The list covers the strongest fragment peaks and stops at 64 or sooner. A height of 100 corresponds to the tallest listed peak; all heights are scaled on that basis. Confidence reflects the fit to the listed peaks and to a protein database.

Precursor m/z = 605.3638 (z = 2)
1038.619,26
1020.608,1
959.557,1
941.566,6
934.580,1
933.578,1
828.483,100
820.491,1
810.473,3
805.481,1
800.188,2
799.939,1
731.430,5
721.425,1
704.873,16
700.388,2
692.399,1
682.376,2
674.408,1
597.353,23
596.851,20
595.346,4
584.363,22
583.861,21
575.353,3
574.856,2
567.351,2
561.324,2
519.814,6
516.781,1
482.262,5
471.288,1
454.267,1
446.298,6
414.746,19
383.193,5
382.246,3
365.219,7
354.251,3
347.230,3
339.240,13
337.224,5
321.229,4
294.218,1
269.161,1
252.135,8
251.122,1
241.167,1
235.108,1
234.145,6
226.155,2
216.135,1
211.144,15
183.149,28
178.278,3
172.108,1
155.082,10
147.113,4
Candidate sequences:
  (carb)-KPIPGIDVLSK [strong, 90%]
Modified residues: carbamylation on the N-terminus | Chemical formula: C55H96N14O16 | Monoisotopic mass: 1208.7129 Da | Mass error: +0.1 ppm | Intensity explained: 74% | Bonds covered: 10 of 10 | Source protein: Tyrosine-protein phosphatase non-receptor type 13 (PTPN13, Q12923) | Observed mass: 1208.713 Da | Order taken from the database: none
Marked peaks: 828.483: y8; 183.149: internal-PI-CO; 1038.619: y10; 597.353: precursor-NH3++ isotope; 596.851: precursor-NH3++; 414.746: y8++; 211.144: internal-PI; 155.082: internal-PG; 252.135: b2-NH3; 365.219: b3-NH3; 234.145: y2; 519.814: y10++; 446.298: y4; 941.566: y9; 482.262: internal-PGIDV; 383.193: internal-PGID; 731.430: y7; 595.346: internal-PGIDVL; 147.113: y1; 382.246: b3; 354.251: a3; 810.473: y8-H2O; 347.230: y3; 561.324: y5; 1020.608: y10-H2O; 471.288: y9++; 216.135: y2-H2O; 959.557: b9-NH3; 241.167: a2; 674.408: y6; 172.108: b1; 269.161: b2

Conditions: Species in the dataset: Homo sapiens and Mus musculus. Recorded for this sample: genotype: JMJD5 catalytically dead mutant. Peptides were generated by digestion with trypsin. Which instrument and fragmentation? Orbitrap Fusion Lumos and HCD.